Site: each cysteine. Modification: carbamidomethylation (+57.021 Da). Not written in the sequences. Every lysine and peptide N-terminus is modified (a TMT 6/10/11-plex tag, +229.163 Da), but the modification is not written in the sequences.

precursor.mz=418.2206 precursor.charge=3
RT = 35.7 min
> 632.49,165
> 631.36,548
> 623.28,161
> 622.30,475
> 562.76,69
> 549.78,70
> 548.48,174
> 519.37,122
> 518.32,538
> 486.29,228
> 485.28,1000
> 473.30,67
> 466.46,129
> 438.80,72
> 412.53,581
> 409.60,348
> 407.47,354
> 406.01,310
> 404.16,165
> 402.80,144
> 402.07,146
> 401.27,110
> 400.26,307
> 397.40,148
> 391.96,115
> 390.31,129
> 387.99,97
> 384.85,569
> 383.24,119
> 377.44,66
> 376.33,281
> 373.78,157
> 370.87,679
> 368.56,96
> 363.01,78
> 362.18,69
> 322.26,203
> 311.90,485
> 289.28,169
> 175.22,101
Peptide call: CQLHYFR - 0.99
Share of listed intensity explained: 57%
Cleavages seen: 6 of 6
Protein: Laminin subunit beta-3 (LAMB3, Q13751)
Location: 358-364
Neutral mass: 1251.640 Da
Residues the ladder does not order: none
Labelled peaks: {"175.22": "y1", "311.90": "y4^2", "322.26": "y2", "362.18": "a1", "368.56": "y5^2", "384.85": "b4^2", "390.31": "b1", "412.53": "p-H2O^3", "466.46": "b5^2", "485.28": "y3", "486.29": "y3 iso1", "518.32": "b2", "519.37": "b2 iso1", "622.30": "y4", "623.28": "y4 iso1", "631.36": "b3", "632.49": "b3 iso1"}

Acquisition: The sample originates from Homo sapiens. Conditions of this sample: run type: fraction series; material: hiPSC-derived pancreatic endocrine cells and adult pancreatic islets (mixed in TMT pool); extract: basic pH reversed-phase peptide fraction. The peptides result from digestion with trypsin. Fragment spectra were generated by CID and measured on Orbitrap Fusion. The fragment scans are low resolution (about ±0.5 m/z).